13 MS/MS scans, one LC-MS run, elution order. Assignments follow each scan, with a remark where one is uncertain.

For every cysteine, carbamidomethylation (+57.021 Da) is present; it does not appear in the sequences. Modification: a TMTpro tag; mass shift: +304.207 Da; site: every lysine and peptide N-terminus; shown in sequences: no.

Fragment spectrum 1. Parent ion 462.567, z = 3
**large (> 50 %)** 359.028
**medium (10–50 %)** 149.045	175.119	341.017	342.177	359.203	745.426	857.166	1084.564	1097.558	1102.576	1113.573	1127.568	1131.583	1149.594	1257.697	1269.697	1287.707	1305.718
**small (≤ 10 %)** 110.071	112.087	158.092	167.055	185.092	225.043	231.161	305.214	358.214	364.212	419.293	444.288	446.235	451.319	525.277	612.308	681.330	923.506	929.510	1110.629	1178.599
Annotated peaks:
m/z 175.12: y1
m/z 359.20: y3
m/z 446.24: y4
m/z 231.16: b1^2
m/z 158.09: y1-NH3
m/z 342.18: y3-NH3
m/z 525.28: y5-H2O
m/z 612.31: y6-H3PO4
m/z 745.43: b4-H3PO4
m/z 929.51: b6-H3PO4
m/z 112.09: immonium R-NH3
m/z 305.21: cleaved tag
Interpretation: RQSS[Phospho]PSPSR, probability 0.80 or RQSSPS[Phospho]PSR, probability 0.15 or RQS[Phospho]SPSPSR, probability 0.05
The fragments leave the site open.

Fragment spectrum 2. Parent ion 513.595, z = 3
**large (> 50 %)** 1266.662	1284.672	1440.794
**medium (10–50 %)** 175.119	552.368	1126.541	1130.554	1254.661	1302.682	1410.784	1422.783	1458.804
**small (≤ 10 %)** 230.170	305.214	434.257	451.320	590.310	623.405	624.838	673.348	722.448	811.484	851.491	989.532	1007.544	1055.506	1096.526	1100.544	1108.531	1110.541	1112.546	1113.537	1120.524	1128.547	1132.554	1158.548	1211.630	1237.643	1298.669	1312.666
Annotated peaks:
m/z 175.12: y1
m/z 722.45: y3
m/z 851.49: y4
m/z 434.26: b1
m/z 1007.54: y6-H3PO4
m/z 590.31: b3-H3PO4
m/z 1266.66: b6-H3PO4
m/z 305.21: cleaved tag
Interpretation: ESS[Phospho]EKDR, probability 0.50 or ES[Phospho]SEKDR, probability 0.50
The fragments leave the site open.

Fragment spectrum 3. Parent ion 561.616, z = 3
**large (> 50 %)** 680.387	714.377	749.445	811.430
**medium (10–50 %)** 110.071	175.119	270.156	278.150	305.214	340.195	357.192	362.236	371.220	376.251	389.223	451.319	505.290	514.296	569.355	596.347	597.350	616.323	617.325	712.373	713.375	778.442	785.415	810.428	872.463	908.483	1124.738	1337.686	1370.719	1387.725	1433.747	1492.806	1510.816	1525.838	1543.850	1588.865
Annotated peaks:
m/z 175.12: y1
m/z 712.37: y8
m/z 362.24: b1
m/z 596.35: b3
m/z 340.20: b4-H3PO4^2
m/z 110.07: immonium H
m/z 305.21: cleaved tag
Interpretation: GPHT[Phospho]PPPPGAAGSR, probability 0.90
Modifications: phosphorylation on T4 | Chemical formula: C64[13C]7H113N20[15N]2O23P | Calculated monoisotopic mass: 1681.8262 Da

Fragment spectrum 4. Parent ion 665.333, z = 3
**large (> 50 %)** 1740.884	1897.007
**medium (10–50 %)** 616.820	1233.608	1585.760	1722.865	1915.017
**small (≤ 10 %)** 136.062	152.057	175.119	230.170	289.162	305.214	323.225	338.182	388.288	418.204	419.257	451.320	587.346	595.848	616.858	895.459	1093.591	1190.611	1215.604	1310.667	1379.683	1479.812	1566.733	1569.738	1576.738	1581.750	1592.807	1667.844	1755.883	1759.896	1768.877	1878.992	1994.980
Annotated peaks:
m/z 175.12: y1
m/z 289.16: y2
m/z 418.20: y3
m/z 1093.59: y6
m/z 419.26: b1
m/z 587.35: b3-H3PO4
m/z 305.21: cleaved tag
Interpretation: NVS[Phospho]SEQKDENR, probability 0.70 or NVSS[Phospho]EQKDENR, probability 0.20
The fragments leave the site open.

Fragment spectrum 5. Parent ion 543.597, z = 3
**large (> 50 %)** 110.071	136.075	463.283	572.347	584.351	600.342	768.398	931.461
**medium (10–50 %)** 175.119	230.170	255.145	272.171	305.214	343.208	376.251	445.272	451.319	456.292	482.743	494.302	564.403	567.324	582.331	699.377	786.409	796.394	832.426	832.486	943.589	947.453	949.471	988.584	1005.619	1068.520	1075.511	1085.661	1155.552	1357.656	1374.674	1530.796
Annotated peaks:
m/z 175.12: y1
m/z 272.17: y2
m/z 343.21: y3
m/z 456.29: y4
m/z 584.35: y5
m/z 699.38: y6
m/z 376.25: b1
m/z 463.28: b2
m/z 600.34: b3
m/z 255.15: y2-NH3
m/z 567.32: y5-NH3
m/z 768.40: y7-H3PO4
m/z 931.46: y8-H3PO4
m/z 1068.52: y9-H3PO4
m/z 1155.55: y10-H3PO4
m/z 445.27: b2-H2O
m/z 582.33: b3-H2O
m/z 832.43: b5-H3PO4
m/z 947.45: b6-H3PO4
m/z 1075.51: b7-H3PO4
m/z 572.35: a3
m/z 110.07: immonium H
m/z 136.08: immonium Y
m/z 305.21: cleaved tag
Interpretation: ASHYS[Phospho]DQLAPR, probability 0.99
Modifications: phosphorylation on S5 | Chemical formula: C61[13C]7H107N18[15N]2O24P | Calculated monoisotopic mass: 1627.7680 Da

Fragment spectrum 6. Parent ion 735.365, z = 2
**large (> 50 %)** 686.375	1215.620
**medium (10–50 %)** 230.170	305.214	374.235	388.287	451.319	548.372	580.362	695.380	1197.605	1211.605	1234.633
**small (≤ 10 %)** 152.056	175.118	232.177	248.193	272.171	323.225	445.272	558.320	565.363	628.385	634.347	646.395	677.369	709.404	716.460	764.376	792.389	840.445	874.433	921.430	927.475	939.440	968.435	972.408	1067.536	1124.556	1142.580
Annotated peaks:
m/z 451.32: y1
m/z 580.36: y2
m/z 709.40: y3
m/z 840.45: y4
m/z 927.48: y5
m/z 445.27: b2-H3PO4
m/z 792.39: b5-H3PO4
m/z 921.43: b6-H3PO4
m/z 686.38: prec-H3PO4^2
m/z 305.21: cleaved tag
Interpretation: S[Phospho]ASMEEK, probability 0.99
Modifications: phosphorylation on S1 | Chemical formula: C46[13C]14H103N10[15N]4O23PS | Calculated monoisotopic mass: 1468.7130 Da

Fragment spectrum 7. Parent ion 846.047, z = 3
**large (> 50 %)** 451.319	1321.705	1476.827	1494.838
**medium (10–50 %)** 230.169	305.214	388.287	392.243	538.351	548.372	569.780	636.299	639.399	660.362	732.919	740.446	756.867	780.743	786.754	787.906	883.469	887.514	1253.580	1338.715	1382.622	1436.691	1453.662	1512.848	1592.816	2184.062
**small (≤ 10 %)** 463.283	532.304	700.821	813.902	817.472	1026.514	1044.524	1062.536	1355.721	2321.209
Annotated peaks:
m/z 451.32: y1
m/z 538.35: y2
m/z 639.40: y3
m/z 740.45: y4
m/z 887.51: y5
m/z 883.47: b5-H3PO4
m/z 305.21: cleaved tag
Interpretation: RTHS[Phospho]DAS[Phospho]DDEAFTTSK, probability 0.40 or RTHSDAS[Phospho]DDEAFT[Phospho]TSK, probability 0.15 or RTHS[Phospho]DASDDEAFT[Phospho]TSK, probability 0.15 or RT[Phospho]HSDAS[Phospho]DDEAFTTSK, probability 0.15
The fragments leave the site open.

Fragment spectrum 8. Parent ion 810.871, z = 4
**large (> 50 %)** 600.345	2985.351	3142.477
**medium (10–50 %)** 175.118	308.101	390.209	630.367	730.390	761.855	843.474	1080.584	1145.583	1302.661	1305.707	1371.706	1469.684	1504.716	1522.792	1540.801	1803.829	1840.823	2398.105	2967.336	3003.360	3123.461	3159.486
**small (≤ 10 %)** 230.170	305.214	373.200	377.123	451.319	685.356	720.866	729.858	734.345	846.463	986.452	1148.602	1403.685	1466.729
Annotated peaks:
m/z 175.12: y1
m/z 630.37: y5
m/z 373.20: y6^2
m/z 1302.66: y11
m/z 1504.72: y13
m/z 1803.83: y16
m/z 2398.11: y21
m/z 986.45: y8-NH3
m/z 1840.82: b15-H3PO4
m/z 305.21: cleaved tag
Interpretation: QGS[Phospho]ADSYTSRPSDSDVSLEEDREAVR, probability 0.50 or QGSADS[Phospho]YTSRPSDSDVSLEEDREAVR, probability 0.20 or QGSADSYTS[Phospho]RPSDSDVSLEEDREAVR, probability 0.10 or QGSADSY[Phospho]TSRPSDSDVSLEEDREAVR, probability 0.05
The fragments leave the site open.

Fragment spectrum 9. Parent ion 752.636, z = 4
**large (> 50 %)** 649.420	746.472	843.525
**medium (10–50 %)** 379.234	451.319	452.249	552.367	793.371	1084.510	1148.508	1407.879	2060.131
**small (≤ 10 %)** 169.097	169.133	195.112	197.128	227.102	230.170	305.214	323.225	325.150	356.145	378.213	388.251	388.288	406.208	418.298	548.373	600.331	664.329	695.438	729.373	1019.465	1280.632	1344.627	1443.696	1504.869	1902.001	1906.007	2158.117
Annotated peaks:
m/z 451.32: y1
m/z 552.37: y2
m/z 649.42: y3
m/z 746.47: y4
m/z 843.53: y5
m/z 452.25: b1
m/z 664.33: b3
m/z 793.37: b4
m/z 1019.47: b6
m/z 1148.51: b7
m/z 1344.63: b9
m/z 1443.70: b10
m/z 600.33: b3-CH4SO
m/z 729.37: b4-CH4SO
m/z 1084.51: b7-CH4SO
m/z 1280.63: b9-CH4SO
m/z 169.10: int. PA
m/z 169.13: int. PV-CO
m/z 195.11: int. PP
m/z 197.13: int. PV
m/z 227.10: int. EP
m/z 356.15: int. EPE
m/z 305.21: cleaved tag
Interpretation: M[Oxidation]PDEPEEPVVTVSS[Phospho]PAVPPPTK, probability 0.75 or M[Oxidation]PDEPEEPVVTVS[Phospho]SPAVPPPTK, probability 0.20 or M[Oxidation]PDEPEEPVVT[Phospho]VSSPAVPPPTK, probability 0.05
The fragments leave the site open.

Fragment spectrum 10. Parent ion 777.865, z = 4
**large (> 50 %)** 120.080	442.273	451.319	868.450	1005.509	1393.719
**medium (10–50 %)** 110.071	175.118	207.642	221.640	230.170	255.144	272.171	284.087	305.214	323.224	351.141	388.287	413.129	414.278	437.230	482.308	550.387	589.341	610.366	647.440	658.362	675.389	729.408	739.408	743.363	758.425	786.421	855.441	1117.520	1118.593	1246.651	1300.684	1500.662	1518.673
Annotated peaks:
m/z 175.12: y1
m/z 272.17: y2
m/z 482.31: y4
m/z 610.37: y5
m/z 739.41: y6
m/z 868.45: y7
m/z 1005.51: y8
m/z 1118.59: y9
m/z 1246.65: y11
m/z 1393.72: y12
m/z 442.27: b1
m/z 221.64: b1^2
m/z 589.34: b2
m/z 255.14: y2-NH3
m/z 658.36: b3-H2O
m/z 786.42: b4-H2O
m/z 437.23: b5-H3PO4^2
m/z 1117.52: b7-H3PO4
m/z 1518.67: b11-H3PO4
m/z 414.28: a1
m/z 110.07: immonium H
m/z 120.08: immonium F
m/z 305.21: cleaved tag
Interpretation: HFSQS[Phospho]EDTGNEVFGALHEEQPLPR, probability 0.55 or HFS[Phospho]QSEDTGNEVFGALHEEQPLPR, probability 0.40
The fragments leave the site open.

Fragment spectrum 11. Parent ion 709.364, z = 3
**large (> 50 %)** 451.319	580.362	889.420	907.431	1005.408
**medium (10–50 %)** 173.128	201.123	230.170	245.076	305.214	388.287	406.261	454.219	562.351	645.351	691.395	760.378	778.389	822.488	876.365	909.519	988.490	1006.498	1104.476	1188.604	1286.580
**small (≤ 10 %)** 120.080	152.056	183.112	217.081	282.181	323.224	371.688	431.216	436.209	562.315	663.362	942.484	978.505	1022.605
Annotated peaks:
m/z 451.32: y1
m/z 580.36: y2
m/z 822.49: y4
m/z 909.52: y5
m/z 1022.61: y6
m/z 406.26: b1
m/z 876.37: b5
m/z 1005.41: b6
m/z 1104.48: b7
m/z 562.35: y2-H2O
m/z 691.40: y3-H2O
m/z 562.32: b3-H3PO4
m/z 663.36: b4-H3PO4
m/z 778.39: b5-H3PO4
m/z 907.43: b6-H3PO4
m/z 1006.50: b7-H3PO4
m/z 1286.58: b9-H2O
m/z 173.13: int. LS-CO
m/z 183.11: int. LS-H2O
m/z 201.12: int. LS
m/z 217.08: int. TD
m/z 245.08: int. DE
m/z 305.21: cleaved tag
Interpretation: TS[Phospho]STDEVLSLEEK, probability 0.45 or TSS[Phospho]TDEVLSLEEK, probability 0.45 or TSST[Phospho]DEVLSLEEK, probability 0.10
The fragments leave the site open.

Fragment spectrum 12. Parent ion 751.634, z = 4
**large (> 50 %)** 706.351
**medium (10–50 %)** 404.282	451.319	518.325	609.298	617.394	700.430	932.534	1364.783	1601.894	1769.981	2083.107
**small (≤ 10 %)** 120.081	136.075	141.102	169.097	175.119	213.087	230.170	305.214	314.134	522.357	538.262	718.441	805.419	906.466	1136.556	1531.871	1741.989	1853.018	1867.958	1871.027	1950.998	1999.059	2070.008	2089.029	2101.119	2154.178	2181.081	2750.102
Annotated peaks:
m/z 175.12: y1
m/z 538.26: y4
m/z 609.30: y5
m/z 706.35: y6
m/z 805.42: y7
m/z 906.47: y8
m/z 1136.56: y10
m/z 404.28: b1
m/z 518.33: b2
m/z 617.39: b3
m/z 718.44: b4
m/z 932.53: b6
m/z 1364.78: b9
m/z 1867.96: b14
m/z 2089.03: y19-H3PO4
m/z 700.43: b4-H2O
m/z 1601.89: b12-H3PO4
m/z 1769.98: b14-H3PO4
m/z 1871.03: b15-H3PO4
m/z 1951.00: b15-H2O
m/z 2101.12: b17-H3PO4
m/z 2181.08: b17-H2O
m/z 141.10: int. PA-CO
m/z 169.10: int. PA
m/z 120.08: immonium F
m/z 136.08: immonium Y
m/z 305.21: cleaved tag
Interpretation: VNVTVDYIRPAS[Phospho]PATETVPAFSER, probability 0.99
Modifications: phosphorylation on S12 | Chemical formula: C124[13C]7H209N32[15N]2O44P | Calculated monoisotopic mass: 3002.5075 Da

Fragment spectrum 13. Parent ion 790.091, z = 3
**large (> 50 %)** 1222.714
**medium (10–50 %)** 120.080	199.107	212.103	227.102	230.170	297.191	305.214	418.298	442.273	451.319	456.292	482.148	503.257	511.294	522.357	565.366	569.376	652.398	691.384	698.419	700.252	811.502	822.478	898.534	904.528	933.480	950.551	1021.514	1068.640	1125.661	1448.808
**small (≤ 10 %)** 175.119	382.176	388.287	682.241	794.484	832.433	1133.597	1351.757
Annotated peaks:
m/z 175.12: y1
m/z 456.29: y4
m/z 569.38: y5
m/z 698.42: y6
m/z 811.50: y7
m/z 898.53: y8
m/z 1068.64: y10
m/z 1125.66: y11
m/z 1222.71: y12
m/z 1351.76: y13
m/z 1448.81: y14
m/z 442.27: b1
m/z 511.29: b2-H3PO4
m/z 822.48: b5-H3PO4
m/z 199.11: int. PT
m/z 212.10: int. PGG
m/z 227.10: int. PE
m/z 305.21: cleaved tag
Interpretation: HS[Phospho]PTLPEPGGLSLELPLAR, probability 0.95
Modifications: phosphorylation on S2 | Chemical formula: C97[13C]7H172N25[15N]2O33P | Calculated monoisotopic mass: 2367.2524 Da

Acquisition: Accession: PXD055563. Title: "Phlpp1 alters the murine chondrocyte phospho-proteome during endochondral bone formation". The sample originates from Mus musculus. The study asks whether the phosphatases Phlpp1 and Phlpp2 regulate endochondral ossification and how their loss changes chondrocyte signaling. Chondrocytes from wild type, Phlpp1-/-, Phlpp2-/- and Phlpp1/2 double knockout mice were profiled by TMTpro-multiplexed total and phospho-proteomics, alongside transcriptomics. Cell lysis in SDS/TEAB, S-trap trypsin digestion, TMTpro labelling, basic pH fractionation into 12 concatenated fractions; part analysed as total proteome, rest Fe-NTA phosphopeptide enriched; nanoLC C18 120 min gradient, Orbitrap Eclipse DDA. The sample: material: chondrocytes; extract: phosphopeptide enriched (Fe-NTA); fraction: 11. The proteins were cleaved with trypsin.